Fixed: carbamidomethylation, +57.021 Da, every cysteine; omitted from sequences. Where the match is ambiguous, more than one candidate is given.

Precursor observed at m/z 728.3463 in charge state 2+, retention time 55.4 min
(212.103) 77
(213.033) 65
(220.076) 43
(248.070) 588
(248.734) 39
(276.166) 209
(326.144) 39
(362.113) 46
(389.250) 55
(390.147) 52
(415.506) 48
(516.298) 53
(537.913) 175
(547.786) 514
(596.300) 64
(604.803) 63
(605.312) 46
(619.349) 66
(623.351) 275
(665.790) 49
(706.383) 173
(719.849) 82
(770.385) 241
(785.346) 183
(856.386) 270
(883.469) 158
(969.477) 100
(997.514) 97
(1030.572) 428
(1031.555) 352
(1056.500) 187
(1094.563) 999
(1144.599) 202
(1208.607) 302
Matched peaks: int. NP at 212.10; a2 at 220.08; b2 at 248.07; y2 at 276.17; int. NPN at 326.14; b3 at 362.11; y3 at 389.25; y9²⁺ at 547.79; y10²⁺ at 604.80; y5 at 623.35; y6-CH4SO at 706.38; y6 at 770.39; y7 at 883.47; y8 at 997.51; y9-CH4SO at 1030.57; y9 at 1094.56; y10 at 1208.61
Potential peptides:
  SCNPNLM[Oxidation]SFITR	99%
PTMs: oxidation on M7
Theoretical neutral mass: 1454.6646 Da
Matched intensity: 68%
Bond coverage: 8 of 11
Protein's organism: Homo sapiens
Observed mass: 1454.678 Da

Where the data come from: Species sampled: Homo sapiens. The sample: material: exosomes (extracellular vesicles) from AML blasts; clinical group: acute myeloid leukemia; method: LC-MS/MS, Q Exactive. Enzymatic digestion was performed using trypsin. Fragmentation was carried out by HCD.